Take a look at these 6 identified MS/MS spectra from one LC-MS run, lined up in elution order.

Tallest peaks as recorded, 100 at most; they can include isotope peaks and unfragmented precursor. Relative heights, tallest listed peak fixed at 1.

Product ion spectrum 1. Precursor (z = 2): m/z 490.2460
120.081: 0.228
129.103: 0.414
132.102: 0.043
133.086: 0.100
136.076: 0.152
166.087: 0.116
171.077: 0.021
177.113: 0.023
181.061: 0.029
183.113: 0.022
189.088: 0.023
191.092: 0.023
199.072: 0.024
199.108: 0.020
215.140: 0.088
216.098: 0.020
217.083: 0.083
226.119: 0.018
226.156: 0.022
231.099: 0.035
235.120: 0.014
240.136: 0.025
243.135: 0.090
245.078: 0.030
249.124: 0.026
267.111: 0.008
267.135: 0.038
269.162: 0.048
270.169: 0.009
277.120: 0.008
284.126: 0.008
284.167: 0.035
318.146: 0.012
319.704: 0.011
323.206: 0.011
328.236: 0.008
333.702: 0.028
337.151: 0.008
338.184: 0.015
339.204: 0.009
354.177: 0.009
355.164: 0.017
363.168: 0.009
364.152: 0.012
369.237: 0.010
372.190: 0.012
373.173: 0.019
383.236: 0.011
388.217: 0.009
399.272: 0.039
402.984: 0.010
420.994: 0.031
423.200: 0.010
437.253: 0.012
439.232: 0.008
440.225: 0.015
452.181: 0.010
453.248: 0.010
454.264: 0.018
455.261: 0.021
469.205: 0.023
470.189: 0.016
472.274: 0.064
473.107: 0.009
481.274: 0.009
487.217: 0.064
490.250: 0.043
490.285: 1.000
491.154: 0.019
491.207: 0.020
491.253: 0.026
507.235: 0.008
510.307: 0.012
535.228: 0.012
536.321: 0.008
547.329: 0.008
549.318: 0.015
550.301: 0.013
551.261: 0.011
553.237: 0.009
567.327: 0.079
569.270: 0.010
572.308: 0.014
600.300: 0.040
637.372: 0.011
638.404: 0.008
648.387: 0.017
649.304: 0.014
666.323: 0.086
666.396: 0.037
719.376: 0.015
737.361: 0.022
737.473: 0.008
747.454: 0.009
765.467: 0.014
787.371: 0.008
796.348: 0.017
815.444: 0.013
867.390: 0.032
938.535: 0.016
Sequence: IEAPEGNHL
Certainty: 90%
Explained peaks:
132.102	y1 +L
269.162	y2 +H
440.225	y4 +GN
569.270	y5 +E
666.323	y6 +P
737.361	y7 +A
243.135	b2 +IE
423.200	y4-17
551.261	y5-18
215.140	a2
490.250	parent^2

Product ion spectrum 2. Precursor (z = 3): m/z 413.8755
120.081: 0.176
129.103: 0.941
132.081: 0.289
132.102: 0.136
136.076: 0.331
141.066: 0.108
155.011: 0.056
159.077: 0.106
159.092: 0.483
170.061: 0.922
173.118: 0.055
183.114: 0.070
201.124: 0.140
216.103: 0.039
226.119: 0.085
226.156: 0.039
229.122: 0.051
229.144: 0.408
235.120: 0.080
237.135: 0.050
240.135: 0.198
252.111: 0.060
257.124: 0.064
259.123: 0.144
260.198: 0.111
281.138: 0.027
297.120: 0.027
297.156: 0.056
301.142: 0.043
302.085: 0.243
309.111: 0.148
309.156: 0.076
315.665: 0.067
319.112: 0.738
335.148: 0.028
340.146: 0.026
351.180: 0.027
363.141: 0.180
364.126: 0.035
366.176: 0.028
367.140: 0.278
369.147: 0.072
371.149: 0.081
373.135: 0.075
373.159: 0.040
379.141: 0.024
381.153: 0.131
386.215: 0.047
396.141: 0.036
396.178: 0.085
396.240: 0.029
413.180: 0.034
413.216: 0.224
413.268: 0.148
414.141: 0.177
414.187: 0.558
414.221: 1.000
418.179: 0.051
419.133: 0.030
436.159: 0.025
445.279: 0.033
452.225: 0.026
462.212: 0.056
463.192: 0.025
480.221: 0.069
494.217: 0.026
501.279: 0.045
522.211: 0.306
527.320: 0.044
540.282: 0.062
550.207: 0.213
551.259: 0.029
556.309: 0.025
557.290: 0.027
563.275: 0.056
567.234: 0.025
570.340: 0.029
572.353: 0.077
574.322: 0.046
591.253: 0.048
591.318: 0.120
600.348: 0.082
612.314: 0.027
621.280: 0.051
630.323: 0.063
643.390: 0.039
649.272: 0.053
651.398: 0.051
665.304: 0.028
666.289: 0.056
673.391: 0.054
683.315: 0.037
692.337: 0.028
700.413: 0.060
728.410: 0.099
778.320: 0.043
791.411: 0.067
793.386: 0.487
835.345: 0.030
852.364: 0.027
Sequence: WENHVEGQKL
Certainty: 90%
Explained peaks:
132.102	y1 +L
260.198	y2 +K
445.279	y4 +GQ
574.322	y5 +E
673.391	y6 +V
567.234	b4
852.364	b7 +VEG
556.309	y5-18
557.290	y5-17
550.207	b4-17
649.272	b5-17
778.320	b6-17
835.345	b7-17
159.092	imm(W)

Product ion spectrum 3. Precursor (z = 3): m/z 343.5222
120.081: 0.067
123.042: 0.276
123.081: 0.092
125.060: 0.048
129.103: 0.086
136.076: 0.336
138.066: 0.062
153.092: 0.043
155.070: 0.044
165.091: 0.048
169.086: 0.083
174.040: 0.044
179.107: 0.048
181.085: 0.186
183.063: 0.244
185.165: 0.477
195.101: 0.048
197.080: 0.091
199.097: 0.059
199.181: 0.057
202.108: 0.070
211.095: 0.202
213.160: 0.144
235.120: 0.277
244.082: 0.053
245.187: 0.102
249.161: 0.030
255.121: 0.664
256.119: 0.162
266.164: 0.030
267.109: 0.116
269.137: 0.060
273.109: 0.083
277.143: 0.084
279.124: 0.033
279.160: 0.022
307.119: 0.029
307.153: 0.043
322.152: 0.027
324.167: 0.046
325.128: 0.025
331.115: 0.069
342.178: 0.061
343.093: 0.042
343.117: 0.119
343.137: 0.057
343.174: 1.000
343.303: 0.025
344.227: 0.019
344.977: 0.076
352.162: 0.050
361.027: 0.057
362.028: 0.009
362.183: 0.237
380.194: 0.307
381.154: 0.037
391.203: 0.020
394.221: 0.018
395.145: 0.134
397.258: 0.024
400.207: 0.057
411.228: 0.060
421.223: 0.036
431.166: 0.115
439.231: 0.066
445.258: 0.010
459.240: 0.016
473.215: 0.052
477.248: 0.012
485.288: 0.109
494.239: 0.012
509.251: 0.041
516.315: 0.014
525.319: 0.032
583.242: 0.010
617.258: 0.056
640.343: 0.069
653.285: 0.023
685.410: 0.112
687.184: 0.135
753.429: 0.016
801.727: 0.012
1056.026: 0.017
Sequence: HELPLPHSV
Certainty: 90%
Explained peaks:
439.231	y4
267.109	b2 +HE
380.194	b3 +L
477.248	b4 +P
324.167	y3-18
421.223	y4-18
362.183	b3-18
459.240	b4-18

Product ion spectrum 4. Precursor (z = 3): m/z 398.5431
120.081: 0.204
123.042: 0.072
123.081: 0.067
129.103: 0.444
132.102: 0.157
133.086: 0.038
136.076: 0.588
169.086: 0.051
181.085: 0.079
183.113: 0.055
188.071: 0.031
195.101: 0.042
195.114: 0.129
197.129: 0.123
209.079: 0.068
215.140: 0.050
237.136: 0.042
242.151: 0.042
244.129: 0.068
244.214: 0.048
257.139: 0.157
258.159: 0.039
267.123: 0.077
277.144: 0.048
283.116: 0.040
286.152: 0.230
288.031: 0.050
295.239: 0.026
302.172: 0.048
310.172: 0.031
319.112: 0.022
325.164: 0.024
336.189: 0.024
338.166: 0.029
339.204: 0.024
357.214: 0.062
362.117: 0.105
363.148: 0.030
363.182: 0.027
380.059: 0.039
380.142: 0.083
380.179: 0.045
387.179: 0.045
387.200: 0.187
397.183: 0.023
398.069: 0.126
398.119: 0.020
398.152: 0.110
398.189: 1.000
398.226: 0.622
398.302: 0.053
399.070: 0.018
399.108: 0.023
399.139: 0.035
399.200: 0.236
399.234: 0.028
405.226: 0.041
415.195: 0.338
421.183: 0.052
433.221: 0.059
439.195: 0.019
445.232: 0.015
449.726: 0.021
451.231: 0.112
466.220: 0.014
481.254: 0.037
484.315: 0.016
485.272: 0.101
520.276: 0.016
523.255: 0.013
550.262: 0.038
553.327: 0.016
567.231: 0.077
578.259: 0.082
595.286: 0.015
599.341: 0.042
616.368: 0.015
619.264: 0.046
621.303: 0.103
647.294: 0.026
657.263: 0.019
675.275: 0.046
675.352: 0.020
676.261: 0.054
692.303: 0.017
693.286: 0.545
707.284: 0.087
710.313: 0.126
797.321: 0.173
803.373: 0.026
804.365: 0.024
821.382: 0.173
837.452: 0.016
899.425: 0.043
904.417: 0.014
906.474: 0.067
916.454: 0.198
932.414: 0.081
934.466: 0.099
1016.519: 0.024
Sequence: REEYDKIQI
Certainty: 99%
Explained peaks:
132.102	y1 +I
616.368	y5
286.152	b2 +RE
415.195	b3 +E
578.259	b4 +Y
693.286	b5 +D
821.382	b6 +K
934.466	b7 +I
242.151	y2-18
484.315	y4-17
599.341	y5-17
675.275	b5-18
676.261	b5-17
803.373	b6-18
916.454	b7-18
523.255	b8-17^2
258.159	a2
387.200	a3
550.262	a4
906.474	a7
244.129	internal DK
357.214	internal DKI
485.272	internal DKIQ
520.276	internal YDKI
136.076	imm(Y)

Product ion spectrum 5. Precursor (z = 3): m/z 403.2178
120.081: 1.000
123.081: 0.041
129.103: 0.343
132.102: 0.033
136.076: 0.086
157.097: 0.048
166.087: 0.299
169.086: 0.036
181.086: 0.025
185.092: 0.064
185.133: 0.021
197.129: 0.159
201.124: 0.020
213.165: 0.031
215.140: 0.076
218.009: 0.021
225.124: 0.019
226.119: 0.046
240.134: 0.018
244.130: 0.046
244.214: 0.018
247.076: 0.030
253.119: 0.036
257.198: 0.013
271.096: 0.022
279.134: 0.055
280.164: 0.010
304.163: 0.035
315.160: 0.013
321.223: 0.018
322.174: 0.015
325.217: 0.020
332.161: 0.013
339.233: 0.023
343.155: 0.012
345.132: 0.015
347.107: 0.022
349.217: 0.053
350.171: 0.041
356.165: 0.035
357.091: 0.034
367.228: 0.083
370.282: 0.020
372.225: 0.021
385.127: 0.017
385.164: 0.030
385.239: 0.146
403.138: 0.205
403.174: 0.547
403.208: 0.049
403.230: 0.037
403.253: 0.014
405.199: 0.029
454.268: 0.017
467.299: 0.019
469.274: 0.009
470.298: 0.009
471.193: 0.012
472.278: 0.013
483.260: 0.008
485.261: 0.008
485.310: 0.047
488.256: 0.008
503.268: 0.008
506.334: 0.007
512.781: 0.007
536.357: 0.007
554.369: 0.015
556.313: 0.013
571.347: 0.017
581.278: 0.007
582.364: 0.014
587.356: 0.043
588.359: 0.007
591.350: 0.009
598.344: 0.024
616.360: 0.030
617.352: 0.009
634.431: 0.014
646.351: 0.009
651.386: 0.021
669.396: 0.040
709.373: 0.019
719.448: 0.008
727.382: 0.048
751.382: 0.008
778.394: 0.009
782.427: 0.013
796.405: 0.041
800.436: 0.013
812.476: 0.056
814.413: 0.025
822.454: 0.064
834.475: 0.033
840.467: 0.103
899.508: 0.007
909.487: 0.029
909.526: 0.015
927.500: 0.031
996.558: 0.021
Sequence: ELMDKKLPSF
Certainty: 90%
Explained peaks:
166.087	y1 +F
253.119	y2 +S
350.171	y3 +P
591.350	y5 +KL
719.448	y6 +K
834.475	y7 +D
483.260	y8^2 +M
332.161	y3-18
225.124	b2-18
356.165	b3-18
471.193	b4-18
727.382	b6-18
840.467	b7-18
512.781	b9-18^2
215.140	a2
157.097	internal PS-28
185.092	internal PS
244.130	internal DK
247.076	internal MD
257.198	internal KK
370.282	internal KKL
372.225	internal DKK
485.310	internal DKKL
488.256	internal LMDK
503.268	internal MDKK
120.081	imm(F)

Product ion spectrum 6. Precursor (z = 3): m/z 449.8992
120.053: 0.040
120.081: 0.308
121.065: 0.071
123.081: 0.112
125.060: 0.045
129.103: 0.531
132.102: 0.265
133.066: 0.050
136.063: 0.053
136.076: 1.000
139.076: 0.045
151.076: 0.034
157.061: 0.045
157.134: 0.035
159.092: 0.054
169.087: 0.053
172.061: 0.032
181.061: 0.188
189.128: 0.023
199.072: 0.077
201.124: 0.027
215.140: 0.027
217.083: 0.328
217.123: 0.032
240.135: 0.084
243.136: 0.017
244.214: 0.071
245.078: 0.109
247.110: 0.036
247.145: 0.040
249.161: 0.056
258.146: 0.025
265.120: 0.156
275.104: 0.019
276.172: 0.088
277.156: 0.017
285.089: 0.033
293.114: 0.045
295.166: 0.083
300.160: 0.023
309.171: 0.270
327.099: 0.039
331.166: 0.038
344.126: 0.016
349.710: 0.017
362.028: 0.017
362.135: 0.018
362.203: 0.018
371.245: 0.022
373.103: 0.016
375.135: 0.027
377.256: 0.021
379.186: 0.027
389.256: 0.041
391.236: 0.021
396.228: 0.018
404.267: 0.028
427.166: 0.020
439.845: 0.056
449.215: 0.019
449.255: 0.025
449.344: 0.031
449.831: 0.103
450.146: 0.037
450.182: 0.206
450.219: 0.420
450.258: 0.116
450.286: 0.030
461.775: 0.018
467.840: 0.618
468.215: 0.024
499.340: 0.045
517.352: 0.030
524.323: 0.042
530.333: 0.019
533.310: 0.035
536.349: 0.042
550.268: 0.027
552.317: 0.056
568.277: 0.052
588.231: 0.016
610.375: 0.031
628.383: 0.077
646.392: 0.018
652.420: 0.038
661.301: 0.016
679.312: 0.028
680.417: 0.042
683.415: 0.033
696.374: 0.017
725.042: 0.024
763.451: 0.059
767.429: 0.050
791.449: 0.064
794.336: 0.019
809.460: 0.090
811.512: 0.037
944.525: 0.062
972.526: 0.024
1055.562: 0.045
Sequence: DEYEKFKLYL
Certainty: 99%
Explained peaks:
132.102	y1 +L
295.166	y2 +Y
536.349	y4 +KL
683.415	y5 +F
811.512	y6 +K
552.317	y8^2 +YE
245.078	b2 +DE
277.156	y2-18
461.775	y7-18^2
794.336	b6-18
217.083	a2
389.256	internal FKL
404.267	internal KFK
517.352	internal KFKL
533.310	internal EKFK
568.277	internal YEKF
120.081	imm(F)
136.076	imm(Y)

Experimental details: Sample origin: Homo sapiens. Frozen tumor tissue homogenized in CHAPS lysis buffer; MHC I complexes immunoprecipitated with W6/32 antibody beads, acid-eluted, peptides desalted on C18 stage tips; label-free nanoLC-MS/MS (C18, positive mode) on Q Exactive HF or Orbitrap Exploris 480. Conditions of this sample: material: lung tumor tissue; clinical group: non-small cell lung carcinoma; extract: MHC class I immunoprecipitation (W6/32), eluted peptides. The analysis was done without digesting the sample with a protease.